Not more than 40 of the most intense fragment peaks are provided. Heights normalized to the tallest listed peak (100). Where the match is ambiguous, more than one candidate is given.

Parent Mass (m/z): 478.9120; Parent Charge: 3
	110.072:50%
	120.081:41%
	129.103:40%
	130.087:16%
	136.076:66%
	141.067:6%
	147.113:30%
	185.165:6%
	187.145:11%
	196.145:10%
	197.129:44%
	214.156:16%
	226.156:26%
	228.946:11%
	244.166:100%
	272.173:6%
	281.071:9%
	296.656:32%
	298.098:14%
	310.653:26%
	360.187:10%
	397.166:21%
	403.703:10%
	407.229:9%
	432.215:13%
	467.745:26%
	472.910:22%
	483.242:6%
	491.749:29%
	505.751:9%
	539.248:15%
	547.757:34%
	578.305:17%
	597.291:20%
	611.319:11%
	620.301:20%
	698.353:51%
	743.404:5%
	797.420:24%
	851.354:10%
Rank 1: QLVC(cam)HVSGFYPK
Certainty: 99%
Competing matches: n/a
Formula: C66H99N17O17S
Calculated mass: 1433.7126 Da
Error: +1.1 ppm
Cleavages seen: 9 of 11
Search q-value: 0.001
Explained peaks:
110.072,imm(H)
120.081,imm(F)
129.103,y_1-18
130.087,y_1-17
136.076,imm(Y)
147.113,y_1
214.156,a_2
226.156,y_2-18
244.166,y_2
298.098,internal-C(cam)H
310.653,b_5-18^2+
360.187,b_6-18^2+
397.166,internal-VC(cam)H
403.703,b_7-18^2+
407.229,y_3
432.215,b_8-18^2+
467.745,y_8^2+
472.910,prec-18^3+
483.242,b_4-18
505.751,b_9-18^2+
539.248,y_9-17^2+
547.757,y_9^2+
597.291,y_10^2+
611.319,y_5
620.301,b_5-18
698.353,y_6
797.420,y_7

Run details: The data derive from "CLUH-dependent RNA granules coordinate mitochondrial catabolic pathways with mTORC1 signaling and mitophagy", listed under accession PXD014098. The material is from Mus musculus. Sample conditions: material: primary hepatocytes; genotype: liver-specific Cluh knockout. The proteins had been digested by trypsin. These are HCD spectra acquired on Q Exactive.